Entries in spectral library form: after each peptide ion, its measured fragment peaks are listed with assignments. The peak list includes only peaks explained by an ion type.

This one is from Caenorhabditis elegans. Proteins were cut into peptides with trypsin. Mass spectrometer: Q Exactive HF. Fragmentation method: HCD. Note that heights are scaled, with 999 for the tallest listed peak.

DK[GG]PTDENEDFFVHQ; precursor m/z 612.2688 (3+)
- 130.050 | 130 y1-NH3
- 147.077 | 193 y1
- 266.125 | 88 y2-H2O
- 284.135 | 999 y2
- 296.124 | 96 internal-PTD-H2O
- 314.134 | 182 internal-PTD
- 330.179 | 111 a2
- 340.162 | 112 b2-H2O
- 341.146 | 125 b2-NH3
- 358.173 | 423 b2
- 383.204 | 360 y3
- 443.177 | 129 internal-PTDE
- 530.272 | 402 y4
- 557.221 | 169 internal-PTDEN
- 671.300 | 93 b5
- 677.341 | 350 y5
- 686.264 | 97 internal-PTDENE
- 792.368 | 341 y6
- 800.343 | 147 b6
- 914.380 | 74 b7
- 921.409 | 83 y7
Confidence: almost certain, 99%

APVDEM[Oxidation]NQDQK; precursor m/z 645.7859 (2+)
- 101.071 | 106 Imm-Q
- 129.102 | 416 y1-H2O
- 130.087 | 83 y1-NH3
- 141.102 | 729 a2
- 147.113 | 256 y1
- 169.097 | 999 b2
- 169.134 | 360 internal-PV-CO
- 197.128 | 206 internal-PV
- 257.160 | 184 y2-H2O
- 258.145 | 371 y2-NH3
- 268.166 | 216 b3
- 275.171 | 294 y2
- 312.156 | 194 internal-PVD
- 383.192 | 200 b4
- 390.198 | 229 y3
- 441.199 | 94 internal-PVDE
- 512.236 | 126 b5
- 518.259 | 38 y4
- 561.740 | 39 y9++
- 578.267 | 365 y10-CH4SO++
- 601.261 | 76 y10-H2O++
- 601.757 | 94 y10-NH3++
- 610.266 | 920 y10++
- 613.785 | 336 precursor-CH4SO++
- 632.301 | 156 y5
- 715.335 | 44 y6-CH4SO
- 779.335 | 150 y6
- 844.378 | 122 y7-CH4SO
- 908.380 | 217 y7
- 952.395 | 43 b9-CH4SO
- 959.407 | 346 y8-CH4SO
- 999.370 | 37 b9-NH3
- 1016.393 | 159 b9
- 1023.405 | 916 y8
- 1058.476 | 276 y9-CH4SO
- 1122.473 | 380 y9
Confidence: almost certain, 99%

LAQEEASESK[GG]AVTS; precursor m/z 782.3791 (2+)
- 157.134 | 182 a2
- 171.113 | 79 internal-AV
- 173.129 | 90 internal-VT-CO
- 185.129 | 283 b2
- 189.087 | 299 y2-H2O
- 200.103 | 181 internal-AQ
- 201.123 | 306 internal-VT
- 207.098 | 999 y2
- 230.113 | 111 internal-QE-CO
- 258.108 | 309 internal-QE
- 313.187 | 334 b3
- 314.182 | 116 internal-K[GG]A
- 329.146 | 110 internal-AQE
- 330.129 | 89 internal-EEA
- 387.152 | 155 internal-QEE
- 401.216 | 138 internal-SK[GG]A
- 413.251 | 212 internal-K[GG]AV
- 442.229 | 261 b4
- 458.188 | 115 internal-AQEE
- 500.283 | 257 internal-SK[GG]AV
- 571.273 | 210 b5
- 601.330 | 140 y5-H2O
- 617.289 | 250 y11-H2O++
- 619.337 | 93 y5
- 642.310 | 210 b6
- 706.371 | 121 y6
- 729.340 | 89 b7
- 817.404 | 101 y7-H2O
- 840.374 | 96 b8-H2O
- 858.386 | 137 b8
- 922.449 | 92 y8
- 945.418 | 86 b9
- 993.490 | 95 y9
- 1251.571 | 78 y11
- 1258.593 | 234 b11
- 1357.656 | 135 b12
Confidence: almost certain, 99%

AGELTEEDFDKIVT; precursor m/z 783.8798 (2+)
- 120.066 | 211 y1
- 120.081 | 340 Imm-F
- 129.066 | 352 b2
- 201.123 | 135 y2-H2O
- 219.134 | 363 y2
- 230.113 | 150 a3
- 258.108 | 985 b3
- 300.155 | 129 internal-GEL
- 343.198 | 157 a4
- 371.193 | 185 b4
- 454.230 | 150 b5-H2O
- 472.240 | 999 b5
- 730.330 | 143 b7
- 845.354 | 151 b8
- 1077.512 | 201 y9-H2O
- 1107.450 | 316 b10
- 1196.570 | 159 y10
- 1235.545 | 385 b11
- 1348.629 | 501 b12
Confidence: almost certain, 99%

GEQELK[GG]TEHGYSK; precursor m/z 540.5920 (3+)
- 129.102 | 324 y1-H2O
- 130.086 | 115 y1-NH3
- 147.113 | 184 y1
- 159.076 | 999 a2
- 187.071 | 600 b2
- 216.134 | 75 y2-H2O
- 230.113 | 59 internal-EQ-CO
- 234.145 | 253 y2
- 240.098 | 134 internal-EQ-H2O
- 258.108 | 167 internal-EQ
- 296.147 | 64 y5++
- 315.129 | 116 b3
- 397.208 | 69 y3
- 411.193 | 170 y7++
- 444.172 | 65 b4
- 454.228 | 381 y4
- 532.262 | 434 y8++
- 588.804 | 367 y9++
- 591.288 | 251 y5
- 644.320 | 298 y10-H2O++
- 653.326 | 179 y10++
- 708.349 | 295 y11-H2O++
- 708.843 | 658 y11-NH3++
- 717.354 | 148 y11++
- 720.329 | 93 y6
- 821.378 | 368 y7
- 1063.515 | 107 y8
Confidence: almost certain, 99%